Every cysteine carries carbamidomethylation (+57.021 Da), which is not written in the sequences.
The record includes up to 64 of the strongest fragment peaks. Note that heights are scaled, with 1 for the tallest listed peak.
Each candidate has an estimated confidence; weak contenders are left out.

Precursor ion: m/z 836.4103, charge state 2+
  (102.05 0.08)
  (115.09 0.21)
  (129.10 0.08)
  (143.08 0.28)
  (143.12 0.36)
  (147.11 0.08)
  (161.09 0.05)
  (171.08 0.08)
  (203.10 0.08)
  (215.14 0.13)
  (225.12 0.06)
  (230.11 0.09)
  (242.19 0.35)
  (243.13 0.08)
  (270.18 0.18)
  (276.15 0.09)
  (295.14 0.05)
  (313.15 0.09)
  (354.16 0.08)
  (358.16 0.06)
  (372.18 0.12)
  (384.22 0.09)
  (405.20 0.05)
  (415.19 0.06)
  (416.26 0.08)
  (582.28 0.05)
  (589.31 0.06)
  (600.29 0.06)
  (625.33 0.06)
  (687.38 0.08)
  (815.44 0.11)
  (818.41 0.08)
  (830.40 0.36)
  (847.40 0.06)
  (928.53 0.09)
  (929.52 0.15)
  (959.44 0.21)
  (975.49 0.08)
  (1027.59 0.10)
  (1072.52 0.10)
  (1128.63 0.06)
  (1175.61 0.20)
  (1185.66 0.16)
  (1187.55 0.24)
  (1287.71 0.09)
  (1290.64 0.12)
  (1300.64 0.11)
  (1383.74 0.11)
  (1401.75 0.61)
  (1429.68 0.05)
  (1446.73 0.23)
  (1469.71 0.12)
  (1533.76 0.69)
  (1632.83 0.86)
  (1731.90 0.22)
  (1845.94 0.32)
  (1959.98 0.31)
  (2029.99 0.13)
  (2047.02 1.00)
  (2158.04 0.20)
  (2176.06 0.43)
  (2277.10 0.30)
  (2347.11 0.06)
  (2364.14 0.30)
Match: EIEIDIEPNDTIDR
Confidence: 0.90
Could also be: none found
Chemical formula: C70H114N18O29
Theoretical neutral mass: 1670.7999 Da
Explained intensity: 15%
From protein: Ubiquitin-NEDD8-like protein RUB2 (LOC104249754, A0A1U7YZI3)
Position in protein: 88-101
Observed mass: 1670.806 Da
Labelled peaks: 830.40 y7+; 959.44 y8+ +E; 1072.52 y9+ +I; 1187.55 y10+ +D; 1300.64 y11+ +I; 1429.68 y12+ +E; 243.13 b2+ +EI; 372.18 b3+ +E; 600.29 b5+ +ID; 225.12 b2-H2O+; 354.16 b3-H2O+; 582.28 b5-H2O+; 102.05 a1+; 215.14 a2+

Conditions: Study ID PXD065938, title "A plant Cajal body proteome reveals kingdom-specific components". Biological source: Nicotiana benthamiana. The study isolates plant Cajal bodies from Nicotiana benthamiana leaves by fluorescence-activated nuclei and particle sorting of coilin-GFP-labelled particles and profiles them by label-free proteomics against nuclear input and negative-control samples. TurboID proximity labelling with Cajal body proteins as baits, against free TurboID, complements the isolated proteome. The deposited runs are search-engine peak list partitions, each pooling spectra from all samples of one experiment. Sample conditions: material: leaf nuclear fractions and isolated Cajal bodies; extract: fluorescence-activated sorted nuclei and particles, crosslink reversed; method: label-free, Orbitrap Exploris 480, top20 HCD; pooled peak list. Cleaved with trypsin. Processing: isotope clusters collapsed and converted to charge 1; other peaks left as measured.